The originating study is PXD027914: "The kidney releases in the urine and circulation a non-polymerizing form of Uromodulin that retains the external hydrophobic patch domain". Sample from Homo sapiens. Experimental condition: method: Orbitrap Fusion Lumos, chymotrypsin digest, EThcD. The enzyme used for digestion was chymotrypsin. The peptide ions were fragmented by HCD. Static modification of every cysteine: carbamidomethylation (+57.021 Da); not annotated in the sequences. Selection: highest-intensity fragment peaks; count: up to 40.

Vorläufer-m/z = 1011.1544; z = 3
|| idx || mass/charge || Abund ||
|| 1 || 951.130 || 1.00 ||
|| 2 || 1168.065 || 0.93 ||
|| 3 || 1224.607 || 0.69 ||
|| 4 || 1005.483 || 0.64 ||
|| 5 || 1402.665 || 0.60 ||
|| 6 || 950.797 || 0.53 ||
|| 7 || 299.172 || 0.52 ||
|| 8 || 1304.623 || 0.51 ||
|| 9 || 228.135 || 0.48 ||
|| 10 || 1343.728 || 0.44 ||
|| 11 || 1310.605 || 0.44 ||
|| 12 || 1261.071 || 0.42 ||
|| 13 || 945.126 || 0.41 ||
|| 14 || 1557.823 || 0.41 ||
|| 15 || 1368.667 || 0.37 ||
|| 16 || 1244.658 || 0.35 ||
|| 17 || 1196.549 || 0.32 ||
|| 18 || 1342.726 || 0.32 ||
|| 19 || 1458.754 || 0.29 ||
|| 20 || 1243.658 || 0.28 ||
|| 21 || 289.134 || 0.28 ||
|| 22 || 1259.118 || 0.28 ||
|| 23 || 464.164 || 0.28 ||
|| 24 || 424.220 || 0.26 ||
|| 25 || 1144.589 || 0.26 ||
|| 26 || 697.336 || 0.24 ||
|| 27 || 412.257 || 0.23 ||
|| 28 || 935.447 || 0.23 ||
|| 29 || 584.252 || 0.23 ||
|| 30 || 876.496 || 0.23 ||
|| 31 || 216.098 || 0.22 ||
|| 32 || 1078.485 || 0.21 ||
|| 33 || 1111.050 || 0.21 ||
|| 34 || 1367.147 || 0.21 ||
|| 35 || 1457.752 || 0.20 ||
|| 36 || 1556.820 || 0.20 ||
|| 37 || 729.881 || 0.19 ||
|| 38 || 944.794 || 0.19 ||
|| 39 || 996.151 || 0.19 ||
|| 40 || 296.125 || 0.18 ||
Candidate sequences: {"VQALVEHVKEECDRLGPGMADICKNY": "fairly confident, 90%"}
Explained intensity: 59%
Backbone bonds with an ion: 10 of 25
Source protein: Prosaposin (PSAP, P07602)
Residues: 219-244
Species: Homo sapiens
Measured neutral mass: 3030.441 Da
Order not fixed by the main ion series: V1-Q2, H7-V8, K9-D21, N25-Y26
Labelled peaks:
* 228.135 = b2
* 289.134 = internal CK
* 296.125 = y2
* 299.172 = b3
* 412.257 = b4
* 424.220 = y3
* 584.252 = y4
* 697.336 = y5
* 876.496 = b8
* 935.447 = y24 3+
* 1005.483 = parent-NH3 3+
* 1078.485 = y18 2+
* 1168.065 = b21 2+
* 1196.549 = y20 2+
* 1224.607 = b22 2+
* 1244.658 = b11-H2O
* 1261.071 = y21 2+
* 1304.623 = b23 2+
* 1310.605 = y22 2+
* 1367.147 = y23 2+
* 1368.667 = b24 2+
* 1402.665 = y24 2+